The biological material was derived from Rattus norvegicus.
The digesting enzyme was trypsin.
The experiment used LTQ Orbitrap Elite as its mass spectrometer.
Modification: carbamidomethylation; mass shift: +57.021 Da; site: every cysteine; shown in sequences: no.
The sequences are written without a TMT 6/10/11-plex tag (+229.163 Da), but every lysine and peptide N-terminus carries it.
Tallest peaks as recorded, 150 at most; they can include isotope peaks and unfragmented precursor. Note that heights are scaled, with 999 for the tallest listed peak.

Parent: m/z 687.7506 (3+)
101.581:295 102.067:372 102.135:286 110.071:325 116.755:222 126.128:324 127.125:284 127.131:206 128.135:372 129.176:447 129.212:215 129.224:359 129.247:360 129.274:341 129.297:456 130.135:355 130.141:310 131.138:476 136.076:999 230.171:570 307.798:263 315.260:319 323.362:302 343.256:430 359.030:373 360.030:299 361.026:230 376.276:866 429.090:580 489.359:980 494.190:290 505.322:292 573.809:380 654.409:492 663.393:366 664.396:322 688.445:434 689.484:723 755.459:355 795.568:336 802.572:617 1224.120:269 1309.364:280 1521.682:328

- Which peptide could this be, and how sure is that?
  IPVDTYNNILTVLK (confident)

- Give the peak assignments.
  [(376.276, "y1"), (489.359, "y2"), (689.484, "y4"), (802.572, "y5"), (343.256, "b1"), (654.409, "b4"), (755.459, "b5"), (315.260, "a1"), (494.190, "internal DTYN"), (136.076, "imm. Y"), (230.171, "whole tag"), (126.128, "tag reporter"), (127.125, "tag reporter"), (127.131, "tag reporter"), (128.135, "tag reporter"), (130.135, "tag reporter"), (130.141, "tag reporter"), (131.138, "tag reporter")]

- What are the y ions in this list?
  y1, y2, y4 and y5.